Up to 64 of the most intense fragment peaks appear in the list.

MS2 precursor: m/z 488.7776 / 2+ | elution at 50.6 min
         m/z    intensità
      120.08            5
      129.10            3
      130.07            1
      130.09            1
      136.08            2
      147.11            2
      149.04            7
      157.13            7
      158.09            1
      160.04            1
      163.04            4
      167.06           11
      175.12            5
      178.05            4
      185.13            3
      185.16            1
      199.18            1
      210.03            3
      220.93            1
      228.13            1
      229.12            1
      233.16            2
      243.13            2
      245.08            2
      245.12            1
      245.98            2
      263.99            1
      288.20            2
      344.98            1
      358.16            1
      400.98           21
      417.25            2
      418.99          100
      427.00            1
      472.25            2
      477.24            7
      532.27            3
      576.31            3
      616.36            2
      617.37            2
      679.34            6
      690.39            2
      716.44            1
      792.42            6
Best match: ALLFDELR (confidence 99%)
Calculated mass: 975.5389 Da
Share of listed intensity explained: 17%
Bond coverage: 6 of 7
Observed mass: 975.541 Da
Termini: one end was not made by the enzyme
Peak identities: imm(F) at 120.08 | a2 at 157.13 | y1-NH3 at 158.09 | y1 at 175.12 | b2 at 185.13 | y2 at 288.20 | y3 at 417.25 | y4 at 532.27 | y5 at 679.34 | y6 at 792.42

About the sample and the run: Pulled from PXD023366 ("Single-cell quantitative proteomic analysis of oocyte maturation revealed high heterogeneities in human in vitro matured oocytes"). Sample: Homo sapiens. Proteolytic enzyme: trypsin. The instrument was Q Exactive HF, and the fragmentation method was HCD.